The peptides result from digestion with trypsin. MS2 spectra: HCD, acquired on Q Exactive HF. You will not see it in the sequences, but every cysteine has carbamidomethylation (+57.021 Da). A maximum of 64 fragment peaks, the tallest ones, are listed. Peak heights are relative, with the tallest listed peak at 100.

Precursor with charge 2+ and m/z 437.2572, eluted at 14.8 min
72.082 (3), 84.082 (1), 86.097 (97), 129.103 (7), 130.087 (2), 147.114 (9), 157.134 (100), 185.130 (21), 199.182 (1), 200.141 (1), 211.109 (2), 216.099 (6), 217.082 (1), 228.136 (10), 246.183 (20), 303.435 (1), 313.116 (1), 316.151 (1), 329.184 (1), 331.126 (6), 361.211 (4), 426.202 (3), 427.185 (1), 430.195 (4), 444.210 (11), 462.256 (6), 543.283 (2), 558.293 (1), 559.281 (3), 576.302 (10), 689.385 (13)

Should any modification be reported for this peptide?
Modifications to report: none.

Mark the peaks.
- y1, 147.114
- y2, 246.183
- y3, 361.211
- y4, 462.256
- y5, 576.302
- y6, 689.385
- b2, 185.130
- y1-18, 129.103
- y1-17, 130.087
- y5-18, 558.293
- a2, 157.134
- internal-LN-28, 200.141
- internal-NT, 216.099
- internal-TD, 217.082
- internal-LN, 228.136
- internal-NTD-18, 313.116
- internal-TDV, 316.151
- internal-LNT, 329.184
- internal-NTD, 331.126
- internal-NTDV, 430.195
- internal-LNTD, 444.210
- immonium V, 72.082
- immonium K-17, 84.082
- immonium L/I, 86.097

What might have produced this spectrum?
AILNTDVK
Estimated confidence: 99%

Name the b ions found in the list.
b2.

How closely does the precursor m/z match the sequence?
Calc. m/z 437.2556, error +3.6 ppm.

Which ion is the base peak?
The peak at m/z 157.134 comes from a2, that is, the first 2 residues (AI), charge 1+, minus CO.